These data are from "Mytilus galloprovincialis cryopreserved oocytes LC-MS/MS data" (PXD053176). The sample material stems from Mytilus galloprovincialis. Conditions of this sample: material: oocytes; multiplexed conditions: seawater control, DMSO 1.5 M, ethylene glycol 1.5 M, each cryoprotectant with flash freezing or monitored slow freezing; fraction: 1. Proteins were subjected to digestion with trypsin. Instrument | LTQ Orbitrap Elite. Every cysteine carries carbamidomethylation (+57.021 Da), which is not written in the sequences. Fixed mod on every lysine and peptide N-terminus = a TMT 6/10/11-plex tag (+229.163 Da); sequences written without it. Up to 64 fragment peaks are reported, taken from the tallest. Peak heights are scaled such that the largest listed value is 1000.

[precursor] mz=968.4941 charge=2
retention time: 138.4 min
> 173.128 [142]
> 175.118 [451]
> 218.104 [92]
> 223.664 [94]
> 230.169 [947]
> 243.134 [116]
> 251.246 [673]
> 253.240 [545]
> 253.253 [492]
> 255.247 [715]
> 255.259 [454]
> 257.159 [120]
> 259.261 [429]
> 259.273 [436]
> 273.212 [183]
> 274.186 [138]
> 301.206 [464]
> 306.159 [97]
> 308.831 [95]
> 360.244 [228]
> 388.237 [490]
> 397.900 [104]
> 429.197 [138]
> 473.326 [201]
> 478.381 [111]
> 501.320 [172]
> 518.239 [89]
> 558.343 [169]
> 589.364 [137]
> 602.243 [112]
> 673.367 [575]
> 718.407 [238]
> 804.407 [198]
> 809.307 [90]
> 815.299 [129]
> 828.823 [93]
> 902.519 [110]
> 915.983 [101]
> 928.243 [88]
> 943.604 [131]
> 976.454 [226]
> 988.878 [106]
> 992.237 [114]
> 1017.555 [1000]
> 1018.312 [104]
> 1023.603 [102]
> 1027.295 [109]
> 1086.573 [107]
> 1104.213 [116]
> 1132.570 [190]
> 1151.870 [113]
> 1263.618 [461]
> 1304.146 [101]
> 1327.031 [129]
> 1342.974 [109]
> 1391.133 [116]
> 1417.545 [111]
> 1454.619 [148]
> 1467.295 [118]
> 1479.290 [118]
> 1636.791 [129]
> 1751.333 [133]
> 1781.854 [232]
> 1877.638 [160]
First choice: ASIGN[+0.9840]MN[+0.9840]GIEEITTVR
Est. probability: 99%
PTMs: deamidation on N5 and deamidation on N7
Precursor mass error: -4.4 ppm
Bond coverage: 12 of 15
Protein match: VWFD domain-containing protein (MGAL_10B092382A, A0A8B6HNF8)
Protein positions: 1478-1493
Order not fixed by the main ion series: I9-E10, I12-T14
Explained peaks:
175.118	y1
274.186	y2
589.364	y5
718.407	y6
1017.555	y9
1132.570	y10
1263.618	y11
301.206	b1
388.237	b2
501.320	b3
558.343	b4
673.367	b5
804.407	b6
976.454	b8
257.159	y2-NH3
273.212	a1
360.244	a2
473.326	a3
429.197	int. GIEE
230.169	intact tag